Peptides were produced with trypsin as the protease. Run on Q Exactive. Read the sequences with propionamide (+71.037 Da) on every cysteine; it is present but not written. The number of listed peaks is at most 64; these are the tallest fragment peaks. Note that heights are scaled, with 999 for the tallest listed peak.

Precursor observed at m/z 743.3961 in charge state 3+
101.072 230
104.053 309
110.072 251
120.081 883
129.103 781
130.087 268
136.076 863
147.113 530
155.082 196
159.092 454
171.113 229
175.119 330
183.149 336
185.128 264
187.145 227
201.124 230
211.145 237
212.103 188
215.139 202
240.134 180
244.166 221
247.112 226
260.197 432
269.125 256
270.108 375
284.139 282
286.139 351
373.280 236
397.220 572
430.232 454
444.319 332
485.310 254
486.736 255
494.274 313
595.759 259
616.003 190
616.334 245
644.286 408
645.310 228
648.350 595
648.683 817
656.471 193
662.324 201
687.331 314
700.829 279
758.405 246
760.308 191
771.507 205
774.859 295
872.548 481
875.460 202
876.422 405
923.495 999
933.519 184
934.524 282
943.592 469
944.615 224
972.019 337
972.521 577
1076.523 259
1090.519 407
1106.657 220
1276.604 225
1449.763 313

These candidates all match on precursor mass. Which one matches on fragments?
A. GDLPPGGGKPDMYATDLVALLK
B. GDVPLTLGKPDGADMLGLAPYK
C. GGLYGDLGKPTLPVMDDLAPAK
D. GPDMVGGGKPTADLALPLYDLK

A
A count of matched b and y ions gives 14 for A, 1 for B, 1 for C and 4 for D.

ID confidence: very strong, 99%
Ion assignments: 923.50 y18 2+; 136.08 Imm-Y; 648.68 y19 3+ iso1; 129.10 y1-H2O; 648.35 y19 3+; 972.52 y19 2+ iso1; 397.22 PGGGK internal; 147.11 y1; 872.55 y8; 943.59 y9; 260.20 y2; 286.14 b3; 972.02 y19 2+; 444.32 y4; 494.27 PPGGGK internal; 1449.76 y13; 104.05 Imm-M; 130.09 y1-NH3; 269.13 PGGG internal; 373.28 y3; 187.15 y3 2+; 1106.66 y10; 771.51 y7; 656.47 y6; 212.10 PGG internal